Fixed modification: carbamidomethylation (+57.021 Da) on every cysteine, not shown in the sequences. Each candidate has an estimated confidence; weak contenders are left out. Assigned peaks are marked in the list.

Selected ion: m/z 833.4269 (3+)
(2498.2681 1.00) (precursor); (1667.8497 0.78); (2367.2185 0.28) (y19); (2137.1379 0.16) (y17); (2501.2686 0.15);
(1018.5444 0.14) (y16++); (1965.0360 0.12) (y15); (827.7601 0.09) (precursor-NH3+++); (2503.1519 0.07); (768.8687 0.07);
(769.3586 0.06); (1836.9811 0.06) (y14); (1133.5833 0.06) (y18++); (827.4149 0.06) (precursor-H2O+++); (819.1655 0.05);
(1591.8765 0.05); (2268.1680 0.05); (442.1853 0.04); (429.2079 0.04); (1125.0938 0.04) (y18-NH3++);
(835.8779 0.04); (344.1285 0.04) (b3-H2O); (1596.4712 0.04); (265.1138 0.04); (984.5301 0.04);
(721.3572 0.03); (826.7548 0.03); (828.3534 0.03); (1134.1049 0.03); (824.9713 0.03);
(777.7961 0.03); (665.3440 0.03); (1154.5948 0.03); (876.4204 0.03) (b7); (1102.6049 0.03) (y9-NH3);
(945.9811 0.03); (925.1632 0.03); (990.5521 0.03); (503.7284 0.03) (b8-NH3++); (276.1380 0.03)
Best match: MTETAQK[+86.0368]FQDIEETHLIHIK
P(correct): 0.30
Competing matches: MTETAQKFQDIEETHLIHIK[+86.0368] 0.10; none of these 0.60
The site of the modification is ambiguous.
Observed mass: 2497.259 Da

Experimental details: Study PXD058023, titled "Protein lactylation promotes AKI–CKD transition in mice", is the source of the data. Derived from Mus musculus. Digested with trypsin. The data come from timsTOF Pro. The software merged each recognised isotope cluster into one peak at charge 1.